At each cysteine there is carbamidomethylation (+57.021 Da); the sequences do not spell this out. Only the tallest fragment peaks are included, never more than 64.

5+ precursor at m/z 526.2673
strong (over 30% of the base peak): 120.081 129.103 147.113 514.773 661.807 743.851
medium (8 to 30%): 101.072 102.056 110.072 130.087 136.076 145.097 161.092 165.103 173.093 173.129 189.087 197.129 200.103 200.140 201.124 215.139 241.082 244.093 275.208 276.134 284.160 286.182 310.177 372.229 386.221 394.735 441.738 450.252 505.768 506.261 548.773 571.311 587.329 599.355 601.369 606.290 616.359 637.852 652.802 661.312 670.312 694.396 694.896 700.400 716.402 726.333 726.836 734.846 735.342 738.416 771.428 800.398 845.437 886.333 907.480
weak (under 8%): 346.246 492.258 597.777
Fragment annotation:
y1 147.113
y2 275.208
y3 346.246
y6 601.369
y7 716.402
y8 845.437
y10(2+) 548.773
y11(2+) 606.290
y12(2+) 670.312
y13(2+) 743.851
y14(2+) 800.398
b2(2+) 129.103
b3 372.229
b5 599.355
b6 700.400
b7(2+) 386.221
b8(2+) 450.252
b9(2+) 514.773
b10(2+) 571.311
y1-NH3 130.087
y11-NH3(2+) 597.777
y12-H2O(2+) 661.312
y12-NH3(2+) 661.807
y13-H2O(2+) 734.846
y13-NH3(2+) 735.342
b8-NH3(2+) 441.738
b9-H2O(2+) 505.768
b9-NH3(2+) 506.261
int. TA-CO 145.097
int. TA 173.093
int. VT-CO 173.129
int. AQ 200.103
int. AK 200.140
int. VT 201.124
int. DQ 244.093
int. FQ 276.134
Imm-Q 101.072
Imm-E 102.056
Imm-H 110.072
Imm-F 120.081
ID: KKDQVTAQEIFQDNHEDGPTAKK
Assignment confidence: 0.99
Chemical formula: C112H179N33O40 | Theoretical neutral mass: 2626.2987 Da | Precursor mass error: +0.5 ppm | Share of listed intensity explained: 73% | Bond coverage: 17 of 22 | Protein: X-ray repair cross-complementing protein 5 (XRCC5, P13010) | Protein's organism: Homo sapiens | Observed mass: 2626.300 Da | Stretches of unproven order: Q4-V5, N14-H15, G18-T20

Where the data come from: Sample from Homo sapiens. Conditions of this sample: material: cell line; strain: PEO1. Digestion was done with trypsin. Fragmentation method: HCD.